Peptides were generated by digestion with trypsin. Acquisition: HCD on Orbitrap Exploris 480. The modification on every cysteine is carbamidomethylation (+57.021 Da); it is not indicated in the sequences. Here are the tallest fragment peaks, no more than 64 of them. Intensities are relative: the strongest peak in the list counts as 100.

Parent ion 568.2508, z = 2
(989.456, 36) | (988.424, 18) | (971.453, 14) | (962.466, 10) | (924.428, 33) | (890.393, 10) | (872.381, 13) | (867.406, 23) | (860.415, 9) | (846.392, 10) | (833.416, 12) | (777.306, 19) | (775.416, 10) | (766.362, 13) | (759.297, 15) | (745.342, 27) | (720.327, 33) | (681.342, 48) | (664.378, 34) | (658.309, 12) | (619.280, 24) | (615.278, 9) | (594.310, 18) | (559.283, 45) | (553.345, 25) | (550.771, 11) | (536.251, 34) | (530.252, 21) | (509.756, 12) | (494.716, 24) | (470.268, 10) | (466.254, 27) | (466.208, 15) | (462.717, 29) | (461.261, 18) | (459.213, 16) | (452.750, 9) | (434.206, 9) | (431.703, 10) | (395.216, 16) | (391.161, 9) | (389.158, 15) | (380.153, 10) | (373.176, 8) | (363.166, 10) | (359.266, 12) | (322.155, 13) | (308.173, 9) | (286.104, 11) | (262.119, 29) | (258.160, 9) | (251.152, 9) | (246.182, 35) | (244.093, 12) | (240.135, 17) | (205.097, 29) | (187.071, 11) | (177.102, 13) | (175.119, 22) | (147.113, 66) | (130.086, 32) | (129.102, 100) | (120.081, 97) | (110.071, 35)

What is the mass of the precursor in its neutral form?
It comes to 1134.487 Da, via (m/z − 1.00728) × 2.

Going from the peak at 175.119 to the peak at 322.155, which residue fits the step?
The match is methionine (M) with oxidation: gap 147.036, residue mass 147.035.

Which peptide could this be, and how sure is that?
FGGESQAHM[Oxidation]R
Confidence in the match: 99%

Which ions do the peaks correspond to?
120.081 F immonium, 681.342 y6-CH4SO, 110.071 H immonium, 536.251 precursor-CH4SO++, 924.428 y9-CH4SO, 462.717 y9-CH4SO++, 205.097 b2, 262.119 b3, 466.254 y4-CH4SO, 745.342 y6, 494.716 y9++, 867.406 y8-CH4SO, 175.119 y1, 530.252 y4, 594.310 y5-CH4SO, 988.424 y9, 459.213 y3, 395.216 y3-CH4SO, 466.208 y8++, 322.155 y2, 177.102 a2, 658.309 y5, 244.093 internal-GGE, 363.166 a4, 434.206 y8-CH4SO++, 391.161 b4, 373.176 y6++

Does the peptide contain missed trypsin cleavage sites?
Missed cleavages: none.

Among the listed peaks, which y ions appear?
y1, y2, y3, y4, y5, y6, y8 and y9.

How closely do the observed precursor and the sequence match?
theoretical_mz=568.2511; error=-0.5 ppm.